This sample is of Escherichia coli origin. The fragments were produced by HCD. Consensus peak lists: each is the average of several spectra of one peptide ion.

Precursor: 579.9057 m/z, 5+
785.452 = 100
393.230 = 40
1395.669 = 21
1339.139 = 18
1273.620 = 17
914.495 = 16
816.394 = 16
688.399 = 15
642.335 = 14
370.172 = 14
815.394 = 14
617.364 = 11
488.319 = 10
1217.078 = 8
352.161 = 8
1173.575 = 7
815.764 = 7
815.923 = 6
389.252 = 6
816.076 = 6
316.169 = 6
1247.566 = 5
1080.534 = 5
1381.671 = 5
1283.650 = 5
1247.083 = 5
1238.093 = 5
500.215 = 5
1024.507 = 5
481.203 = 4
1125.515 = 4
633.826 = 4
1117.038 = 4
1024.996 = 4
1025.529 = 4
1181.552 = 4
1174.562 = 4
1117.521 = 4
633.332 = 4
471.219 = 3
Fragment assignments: 389.252 -> y3 +TLR; 488.319 -> y4 +V; 617.364 -> y5 +E; 688.399 -> y6 +A; 785.452 -> y7 +P; 393.230 -> y7++; 914.495 -> y8 +E; 1283.650 -> y12; 642.335 -> y12++; 1025.529 -> y9-NH3; 633.332 -> y12-H2O++; 633.826 -> y12-NH3++; 370.172 -> PGSQ internal
Candidate: KLGNTRPC[Carbamidomethyl]TTADLALPGSQEPAEVTLR
Confidence in the match: 90%
Share of listed intensity explained: 55%
Source protein: Anaerobic glycerol-3-phosphate dehydrogenase subunit A (glpA, P0A9C0)
Taxon: Escherichia coli
Residues the ladder does not order: K1-L15, P16-Q19, T25-R27